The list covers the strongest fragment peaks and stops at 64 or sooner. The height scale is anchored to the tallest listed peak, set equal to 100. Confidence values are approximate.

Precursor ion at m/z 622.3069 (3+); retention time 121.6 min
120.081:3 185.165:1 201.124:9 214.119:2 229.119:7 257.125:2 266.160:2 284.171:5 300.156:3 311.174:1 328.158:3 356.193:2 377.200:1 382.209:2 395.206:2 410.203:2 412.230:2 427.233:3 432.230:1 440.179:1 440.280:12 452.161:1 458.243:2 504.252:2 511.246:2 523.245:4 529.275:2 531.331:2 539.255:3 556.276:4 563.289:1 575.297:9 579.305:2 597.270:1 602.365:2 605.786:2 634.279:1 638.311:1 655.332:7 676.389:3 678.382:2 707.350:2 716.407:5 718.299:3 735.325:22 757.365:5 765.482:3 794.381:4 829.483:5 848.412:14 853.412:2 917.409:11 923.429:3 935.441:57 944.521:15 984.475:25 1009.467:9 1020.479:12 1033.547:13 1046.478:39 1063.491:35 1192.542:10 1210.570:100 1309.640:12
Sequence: VEAAANVFQSLC(+57.02)YQHK
Confidence: firm, 99%
Molecular formula: C82H125N23O25S
Calculated monoisotopic mass: 1863.8938 Da
Precursor error: +2.7 ppm
Share of listed intensity explained: 69%
Bonds covered: 11 of 15
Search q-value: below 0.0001
Precursor neutral mass: 1863.899 Da
Identified fragments: 120.08 (F immonium), 201.12 (a2), 214.12 (int. NV), 229.12 (b2), 257.13 (int. AAN), 266.16 (y2-H2O), 284.17 (y2), 300.16 (b3), 356.19 (int. AANV), 395.21 (y3-NH3), 412.23 (y3), 452.16 (int. C(+57.02)YQ), 523.25 (y8-H2O(2+)), 539.26 (b6-NH3), 556.28 (b6), 575.30 (y4), 597.27 (y9-NH3(2+)), 605.79 (y9(2+)), 638.31 (b7-NH3), 655.33 (b7), 718.30 (y5-NH3), 735.33 (y5), 848.41 (y6), 935.44 (y7), 1046.48 (y8-NH3), 1063.49 (y8), 1192.54 (y9-H2O), 1210.57 (y9), 1309.64 (y10)
Another precursor seems to contribute: LTVPETGFPESEQQFR, charge 3, m/z 622.31; its peaks: 707.35 (y5), 794.38 (y6), 923.43 (y7), 1020.48 (y8)

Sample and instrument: Species listed for the study: Homo sapiens and Toxoplasma gondii RH. Sample conditions: strain: RH AP2XII-1 mAID / AP2XI-2 mAID; material: infected human foreskin fibroblast cells; genotype: AP2XII-1 and AP2XI-2 conditional double knockdown (auxin-inducible degron); treatment: indole-3-acetic acid (AP2 depletion); time: 48 h; medium: DMEM with 10% fetal bovine serum. Proteolysis: trypsin. Instrument = Q Exactive HF.